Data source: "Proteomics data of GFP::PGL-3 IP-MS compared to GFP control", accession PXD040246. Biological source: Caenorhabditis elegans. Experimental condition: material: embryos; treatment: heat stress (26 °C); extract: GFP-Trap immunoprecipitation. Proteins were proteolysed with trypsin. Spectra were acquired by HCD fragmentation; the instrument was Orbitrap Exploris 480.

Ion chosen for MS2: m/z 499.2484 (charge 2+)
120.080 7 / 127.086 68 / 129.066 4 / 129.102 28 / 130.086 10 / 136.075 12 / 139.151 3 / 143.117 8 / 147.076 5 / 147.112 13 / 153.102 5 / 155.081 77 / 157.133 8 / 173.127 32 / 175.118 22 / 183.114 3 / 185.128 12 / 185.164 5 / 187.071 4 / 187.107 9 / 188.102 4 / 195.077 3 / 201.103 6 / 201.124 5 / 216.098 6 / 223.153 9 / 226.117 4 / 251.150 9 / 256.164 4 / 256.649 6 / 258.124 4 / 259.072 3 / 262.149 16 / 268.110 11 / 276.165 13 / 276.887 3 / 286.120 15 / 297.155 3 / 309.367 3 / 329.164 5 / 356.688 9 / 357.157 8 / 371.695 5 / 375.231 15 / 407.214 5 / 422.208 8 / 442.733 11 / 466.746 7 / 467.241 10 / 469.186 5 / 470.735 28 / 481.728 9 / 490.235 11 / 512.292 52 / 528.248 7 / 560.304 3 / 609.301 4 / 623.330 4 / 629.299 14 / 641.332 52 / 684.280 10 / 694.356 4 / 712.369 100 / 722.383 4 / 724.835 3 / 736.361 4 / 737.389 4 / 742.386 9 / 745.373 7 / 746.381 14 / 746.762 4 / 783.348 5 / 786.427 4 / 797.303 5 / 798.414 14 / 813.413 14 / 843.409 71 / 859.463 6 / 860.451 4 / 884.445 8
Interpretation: GPMAEHLSR
How sure: almost certain
Monoisotopic mass: 996.4811 Da; Precursor mass error: +1.1 ppm; Explained intensity: 63%; Cleavages seen: 8 of 8; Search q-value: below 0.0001; From protein: Centromere/kinetochore protein zw10 homolog (czw-1, Q19642); Position in protein: 746-754; Species: Caenorhabditis elegans; Order not shown by the fragments: none
Fragment ions: 175.118 y1 | 262.149 y2 | 375.231 y3 | 512.292 y4 | 256.649 y4++ | 641.332 y5 | 712.369 y6 | 356.688 y6++ | 843.409 y7 | 422.208 y7++ | 470.735 y8++ | 155.081 b2 | 286.120 b3 | 357.157 b4 | 694.356 y6-H2O | 268.110 b3-H2O | 127.086 a2 | 258.124 a3 | 329.164 a4 | 490.235 p-H2O++ | 173.127 int(LS-CO) | 183.114 int(LS-H2O) | 201.124 int(LS) | 223.153 int(HL-CO) | 251.150 int(HL) | 469.186 int(MAEH)